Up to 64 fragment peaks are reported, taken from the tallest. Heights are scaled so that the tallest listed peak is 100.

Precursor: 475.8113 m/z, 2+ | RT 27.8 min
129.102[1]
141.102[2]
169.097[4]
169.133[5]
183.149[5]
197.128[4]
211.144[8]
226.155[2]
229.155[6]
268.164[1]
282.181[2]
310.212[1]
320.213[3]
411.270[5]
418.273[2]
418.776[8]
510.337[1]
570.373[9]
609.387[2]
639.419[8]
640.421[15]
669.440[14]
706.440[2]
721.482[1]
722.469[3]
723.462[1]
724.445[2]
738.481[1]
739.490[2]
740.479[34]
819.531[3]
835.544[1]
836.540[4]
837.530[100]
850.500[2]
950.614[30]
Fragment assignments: 229.155 (y(2) +PL) | 570.373 (y(5) +GRK) | 669.440 (y(6) +V) | 740.479 (y(7) +A) | 837.530 (y(8) +P) | 211.144 (b(2) +LP) | 282.181 (b(3) +A) | 722.469 (b(7)) | 183.149 (a(2)) | 950.614 (precursor) | 141.102 (PA-28 internal) | 169.097 (PA internal) | 226.155 (KP internal) | 268.164 (PAV internal) | 609.387 (PAVGRK internal)
Top hit: LPAVGRKPL
Estimated confidence: very likely
Alternatives: IPAVIKGRP (long shot)
More than one sequence is compatible with the scan.
Mods: none; Formula: C44H79N13O10; Monoisotopic mass: 949.6073 Da; Precursor mass error: +0.8 ppm; Intensity explained: 75%; Backbone bonds with an ion: 5 of 8; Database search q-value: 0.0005; Protein match: AT-rich interactive domain-containing protein 1A (ARID1A, O14497); Position in protein: 1041-1049; Species: Homo sapiens; Observed mass: 949.608 Da; Residues whose order the peaks leave open: G5-K7, P8-L9

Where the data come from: The sample was sourced from Homo sapiens. Sample details: strain: C1R.B*07:02; material: B-lymphoblastoid cells; genotype: transfected with HLA-B*07:02; treatment: uninfected; extract: HLA class I peptides immunopurified with W6/32 antibody; fraction: pool 3. The peptides under study were measured in the absence of a protease digestion step. For these measurements the instrument was Q Exactive.